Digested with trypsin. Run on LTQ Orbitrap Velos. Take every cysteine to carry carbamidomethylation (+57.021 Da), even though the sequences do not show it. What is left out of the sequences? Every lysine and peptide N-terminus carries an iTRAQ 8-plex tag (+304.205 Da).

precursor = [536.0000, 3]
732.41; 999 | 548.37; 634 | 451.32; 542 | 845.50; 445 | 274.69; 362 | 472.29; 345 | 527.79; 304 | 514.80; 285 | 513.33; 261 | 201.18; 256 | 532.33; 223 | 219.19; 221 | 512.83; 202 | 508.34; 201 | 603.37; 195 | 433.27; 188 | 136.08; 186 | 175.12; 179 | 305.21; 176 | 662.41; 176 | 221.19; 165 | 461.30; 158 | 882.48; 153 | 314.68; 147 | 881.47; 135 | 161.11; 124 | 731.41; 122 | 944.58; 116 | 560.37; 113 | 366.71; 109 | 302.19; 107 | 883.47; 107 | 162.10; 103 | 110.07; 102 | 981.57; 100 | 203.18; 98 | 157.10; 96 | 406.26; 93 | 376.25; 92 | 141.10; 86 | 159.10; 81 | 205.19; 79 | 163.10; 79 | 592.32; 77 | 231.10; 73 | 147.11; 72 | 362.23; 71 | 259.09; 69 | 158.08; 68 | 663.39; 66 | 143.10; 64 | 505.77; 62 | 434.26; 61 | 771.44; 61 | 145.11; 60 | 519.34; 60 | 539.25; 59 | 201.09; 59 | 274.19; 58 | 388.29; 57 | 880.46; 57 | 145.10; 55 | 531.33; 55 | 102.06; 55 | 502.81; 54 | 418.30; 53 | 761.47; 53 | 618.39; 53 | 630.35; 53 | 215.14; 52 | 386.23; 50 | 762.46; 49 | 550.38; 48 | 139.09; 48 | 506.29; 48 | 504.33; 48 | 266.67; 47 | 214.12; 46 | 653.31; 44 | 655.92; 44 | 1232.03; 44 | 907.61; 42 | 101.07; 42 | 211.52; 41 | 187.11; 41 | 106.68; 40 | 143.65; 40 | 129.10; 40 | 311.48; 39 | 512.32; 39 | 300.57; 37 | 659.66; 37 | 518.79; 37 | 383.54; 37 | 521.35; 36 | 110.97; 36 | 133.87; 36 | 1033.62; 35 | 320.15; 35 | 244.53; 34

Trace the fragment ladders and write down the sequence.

The precursor m/z of 536.0000 at charge 3+ translates to a neutral mass of 1604.978 Da.

y ions: C-terminus first, starting mass water plus a proton (19.018):
y1 451.32: +432.30 = K(+304.21)
y2 548.37: +97.05 = P
y3 662.41: +114.04 = N
y4 761.47: +99.06 = V
Subtract the last y ion from the whole peptide (MH+): 844.52 = a gap that this step does not resolve

In the b series, reading runs from the N-terminus and begins at a proton (1.007):
b1 433.27: +432.26 = Q with the terminal +304.21
b2 532.33: +99.06 = V
b3 603.37: +71.04 = A
b4 732.41: +129.04 = E
b5 845.50: +113.09 = L/I
b6 944.58: +99.08 = V
What is left from the last b ion to MH+ less water: 643.39 = a gap that this step does not resolve

The peptide that matches is QVAELVNPK, with a calculated mass of 1604.971 Da. The steps do not tell L from I, so the letters chosen there are not shown by the ladders.

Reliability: almost certain
Matched peaks: immonium Q = 101.07; immonium E = 102.06; y2^2 = 274.69; intact tag = 305.21; b1 = 433.27; y1 = 451.32; b2 = 532.33; y2 = 548.37; b3 = 603.37; y3 = 662.41; b4 = 732.41; y4 = 761.47; b5 = 845.50; b6 = 944.58